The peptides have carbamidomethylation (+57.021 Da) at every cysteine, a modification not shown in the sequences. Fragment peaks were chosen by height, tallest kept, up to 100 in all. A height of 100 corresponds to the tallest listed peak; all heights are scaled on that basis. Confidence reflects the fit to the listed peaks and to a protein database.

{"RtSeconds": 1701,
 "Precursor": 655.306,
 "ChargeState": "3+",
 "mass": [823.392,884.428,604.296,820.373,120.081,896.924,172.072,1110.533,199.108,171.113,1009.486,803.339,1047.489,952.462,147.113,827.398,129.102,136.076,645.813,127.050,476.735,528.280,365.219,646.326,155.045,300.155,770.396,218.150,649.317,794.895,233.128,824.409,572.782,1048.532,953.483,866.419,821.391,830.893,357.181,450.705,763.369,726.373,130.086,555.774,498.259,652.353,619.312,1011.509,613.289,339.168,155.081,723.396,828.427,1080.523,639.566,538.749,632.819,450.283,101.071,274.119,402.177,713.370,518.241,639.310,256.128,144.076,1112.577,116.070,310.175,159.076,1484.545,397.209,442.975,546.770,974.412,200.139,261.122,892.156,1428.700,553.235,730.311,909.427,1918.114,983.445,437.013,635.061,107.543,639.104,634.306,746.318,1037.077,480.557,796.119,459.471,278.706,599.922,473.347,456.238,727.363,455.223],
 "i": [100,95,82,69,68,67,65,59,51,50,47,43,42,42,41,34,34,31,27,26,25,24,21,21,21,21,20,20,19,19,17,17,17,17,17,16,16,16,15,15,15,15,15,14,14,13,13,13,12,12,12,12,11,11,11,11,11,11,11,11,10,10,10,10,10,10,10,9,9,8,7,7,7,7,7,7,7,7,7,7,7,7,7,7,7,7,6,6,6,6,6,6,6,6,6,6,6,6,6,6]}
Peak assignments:
* 101.07 = Q immonium
* 120.08 = F immonium
* 129.10 = y1-H2O
* 130.09 = y1-NH3
* 136.08 = Y immonium
* 144.08 = a2
* 147.11 = y1
* 155.05 = b2-NH3
* 155.08 = internal GP
* 172.07 = b2
* 200.14 = y2-H2O
* 218.15 = y2
* 233.13 = internal PY-CO
* 261.12 = internal PY
* 357.18 = y6 2+
* 365.22 = y3
* 402.18 = b9-NH3 2+
* 450.71 = b10-NH3 2+
* 528.28 = y4
* 639.31 = y5-NH3
* 713.37 = y6
* 746.32 = b8-NH3
* 803.34 = b9-NH3
* 820.37 = b9
* 823.39 = y17 2+
* 827.40 = y8
* 884.43 = y9
* 896.92 = y18 2+
* 1047.49 = y10
Putative IDs:
- GNFGGRSSGPYGGGGQYFAK, probability 99%
Explained intensity: 46%
Backbone bonds with an ion: 11 of 19
Observed mass: 1962.896 Da

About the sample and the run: This sample is of Homo sapiens origin. Fragmentation | HCD.